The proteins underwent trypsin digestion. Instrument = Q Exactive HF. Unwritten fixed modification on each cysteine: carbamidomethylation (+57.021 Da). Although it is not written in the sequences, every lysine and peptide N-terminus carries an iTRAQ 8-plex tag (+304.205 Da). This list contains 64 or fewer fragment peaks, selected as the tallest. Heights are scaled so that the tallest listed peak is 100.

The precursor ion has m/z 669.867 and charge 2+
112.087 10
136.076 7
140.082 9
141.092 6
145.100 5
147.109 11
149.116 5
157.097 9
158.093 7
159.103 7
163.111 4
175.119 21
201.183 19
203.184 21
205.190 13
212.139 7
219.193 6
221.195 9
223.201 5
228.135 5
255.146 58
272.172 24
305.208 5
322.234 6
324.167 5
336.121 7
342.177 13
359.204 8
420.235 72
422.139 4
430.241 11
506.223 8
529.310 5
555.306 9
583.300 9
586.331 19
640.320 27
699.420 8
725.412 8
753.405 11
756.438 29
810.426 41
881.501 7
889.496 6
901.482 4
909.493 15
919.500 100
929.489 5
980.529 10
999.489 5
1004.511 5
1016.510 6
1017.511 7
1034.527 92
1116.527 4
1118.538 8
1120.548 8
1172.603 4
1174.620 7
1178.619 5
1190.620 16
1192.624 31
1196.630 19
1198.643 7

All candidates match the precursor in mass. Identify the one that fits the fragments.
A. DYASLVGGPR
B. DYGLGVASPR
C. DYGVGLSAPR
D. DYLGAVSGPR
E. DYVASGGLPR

Best fit: B

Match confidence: 99%
Ions assigned: y1 175.119; y2 272.172; y3 359.204; y4 430.241; y5 529.310; y6 586.331; y7 699.420; y8 756.438; y9 919.500; b1 420.235; b2 583.300; b3 640.320; b4 753.405; b5 810.426; b6 909.493; b7 980.529; y1-NH3 158.093; y2-NH3 255.146; y3-NH3 342.177; y9-H2O 901.482; a2 555.306; a4 725.412; a6 881.501; internal GV 157.097; internal GLG 228.135; immonium R-NH3 112.087; immonium Y 136.076